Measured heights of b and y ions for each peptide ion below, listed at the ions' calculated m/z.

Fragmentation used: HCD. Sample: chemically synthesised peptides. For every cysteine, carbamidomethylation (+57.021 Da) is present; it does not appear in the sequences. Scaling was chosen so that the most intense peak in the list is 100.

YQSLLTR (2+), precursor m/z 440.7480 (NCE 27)
175.119 3 y1
276.167 6 y2
292.129 26 b2
359.216 2 y6 2+
379.161 3 b3
389.251 9 y3
502.335 9 y4
589.367 100 y5
717.425 11 y6

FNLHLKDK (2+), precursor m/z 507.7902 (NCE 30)
147.113 42 y1
262.119 100 b2
262.140 24 y2
320.692 9 y5 2+
375.203 10 b3
377.235 23 y6 2+
390.235 29 y3
434.256 48 y7 2+
503.319 46 y4
512.262 38 b4
625.346 29 b5
640.378 80 y5
753.462 64 y6
867.505 25 y7
868.468 30 b7

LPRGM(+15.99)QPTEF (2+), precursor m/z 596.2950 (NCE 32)
166.086 29 y1
211.144 2 b2
286.155 1 b5 2+
295.129 5 y2
350.184 19 b6 2+
367.245 4 b3
396.177 3 y3
398.710 7 b7 2+
424.267 1 b4
449.234 14 b8 2+
493.229 24 y4
513.755 11 b9 2+
539.753 2 y9 2+
571.302 17 b5
699.361 100 b6
897.461 22 b8
981.446 4 y8
1026.504 15 b9
1078.499 6 y9

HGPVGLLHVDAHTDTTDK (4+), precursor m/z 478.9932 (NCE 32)
147.113 67 y1
195.088 64 b2
262.140 21 y2
337.703 9 b7 2+
363.187 14 y3
406.232 34 b8 2+
409.188 17 y7 2+
411.888 14 b12 3+
413.858 30 y11 3+
444.707 29 y8 2+
448.230 69 b5
451.553 5 y12 3+
455.767 6 b9 2+
464.235 39 y4
483.913 23 b14 3+
502.220 19 y9 2+
513.280 69 b10 2+
517.595 5 b15 3+
548.799 41 b11 2+
551.754 35 y10 2+
561.314 100 b6
573.628 11 y16 3+
579.262 34 y5
589.620 13 b17 3+
592.636 7 y17 3+
617.328 7 b12 2+
620.284 62 y11 2+
674.398 82 b7
676.826 12 y12 2+
680.310 61 y6
725.365 5 b14 2+
761.878 18 y14 2+
811.413 18 y15 2+
817.369 6 y7
888.406 5 y8
1003.433 29 y9
1096.590 6 b11
1102.501 11 y10

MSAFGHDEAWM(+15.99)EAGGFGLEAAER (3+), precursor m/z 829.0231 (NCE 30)
175.119 14 y1
219.080 4 b2
290.117 4 b3
304.162 3 y2
375.199 7 y3
446.236 21 y4
566.729 8 b10 2+
575.278 21 y5
631.266 7 b6
640.247 15 b11 2+
688.362 13 y6
704.768 9 b12 2+
740.287 2 b13 2+
745.384 59 y7
797.308 4 b15 2+
875.335 9 b8
892.452 20 y8
946.372 31 b9
949.474 30 y9
1006.495 100 y10
1077.532 30 y11
1132.452 23 b10
1206.575 22 y12
1279.487 5 b11
1353.610 1 y13
1408.530 3 b12

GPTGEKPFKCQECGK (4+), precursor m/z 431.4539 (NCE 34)
147.113 12 y1
155.081 30 b2
204.134 21 y2
256.129 7 b3
364.165 35 y3
385.176 22 y9 3+
391.152 6 y6 2+
427.874 2 y10 3+
442.193 1 b5
455.199 15 y7 2+
470.888 1 y11 3+
489.895 17 y12 3+
493.208 20 y4
523.578 28 y13 3+
528.734 21 y8 2+
570.288 2 b6
577.260 100 y9 2+
621.266 15 y5
641.308 21 y10 2+
705.829 4 y11 2+
734.340 20 y12 2+
781.297 47 y6
784.863 3 y13 2+
909.392 21 y7
1056.460 12 y8
1153.513 19 y9

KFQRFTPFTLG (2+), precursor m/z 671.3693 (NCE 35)
189.123 97 y2
276.171 8 b2
290.171 20 y3
404.229 7 b3
404.727 36 b6 2+
437.239 8 y4
453.253 39 b7 2+
526.787 75 b8 2+
534.292 18 y5
560.330 30 b4
577.311 70 b9 2+
633.853 11 b10 2+
635.340 4 y6
707.399 20 b5
808.446 100 b6
905.499 8 b7
938.509 8 y8
1052.568 66 b8
1066.568 27 y9
1153.615 46 b9
1213.636 36 y10

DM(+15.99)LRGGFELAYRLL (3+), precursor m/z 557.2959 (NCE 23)
132.102 4 y1
245.186 4 y2
263.070 8 b2
282.679 2 y4 2+
318.197 15 y5 2+
374.739 28 y6 2+
376.154 1 b3
397.187 10 b7 2+
401.287 11 y3
439.261 2 y7 2+
461.708 75 b8 2+
518.250 58 b9 2+
532.255 4 b4
553.769 24 b10 2+
564.350 94 y4
635.388 100 y5
646.298 4 b6
647.867 3 y11 2+
704.409 13 y12 2+
713.351 7 b12 2+
748.472 31 y6
769.893 6 b13 2+
793.366 13 b7
877.514 4 y7
922.409 50 b8
1035.493 7 b9
1106.530 2 b10